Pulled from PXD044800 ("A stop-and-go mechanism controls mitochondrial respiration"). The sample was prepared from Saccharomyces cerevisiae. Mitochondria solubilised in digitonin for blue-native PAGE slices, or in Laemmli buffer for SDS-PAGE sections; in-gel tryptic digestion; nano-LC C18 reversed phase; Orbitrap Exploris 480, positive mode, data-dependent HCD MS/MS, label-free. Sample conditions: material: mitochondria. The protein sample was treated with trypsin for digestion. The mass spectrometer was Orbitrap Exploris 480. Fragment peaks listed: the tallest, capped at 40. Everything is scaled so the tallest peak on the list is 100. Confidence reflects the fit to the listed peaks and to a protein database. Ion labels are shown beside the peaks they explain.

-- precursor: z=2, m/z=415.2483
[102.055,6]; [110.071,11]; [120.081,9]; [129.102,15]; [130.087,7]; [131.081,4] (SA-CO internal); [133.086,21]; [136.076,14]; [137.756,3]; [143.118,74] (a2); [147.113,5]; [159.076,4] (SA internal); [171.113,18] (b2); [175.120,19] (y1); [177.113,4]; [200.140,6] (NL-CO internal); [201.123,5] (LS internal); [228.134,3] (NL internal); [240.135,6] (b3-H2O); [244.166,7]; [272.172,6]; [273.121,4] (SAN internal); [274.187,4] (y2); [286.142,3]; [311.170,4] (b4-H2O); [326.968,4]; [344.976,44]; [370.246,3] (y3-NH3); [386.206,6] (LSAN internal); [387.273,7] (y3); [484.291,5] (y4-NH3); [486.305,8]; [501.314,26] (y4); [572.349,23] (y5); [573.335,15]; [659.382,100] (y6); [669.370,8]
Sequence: GLSANLVR
Confidence in the match: very high, 99%
Could also be: none
Modifications: none
Formula: C35H64N12O11
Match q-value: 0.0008
Source protein: Mitochondrial FAD carrier protein FLX1 (FLX1, P40464)
Organism: Saccharomyces cerevisiae
Order taken from the database: G1-L2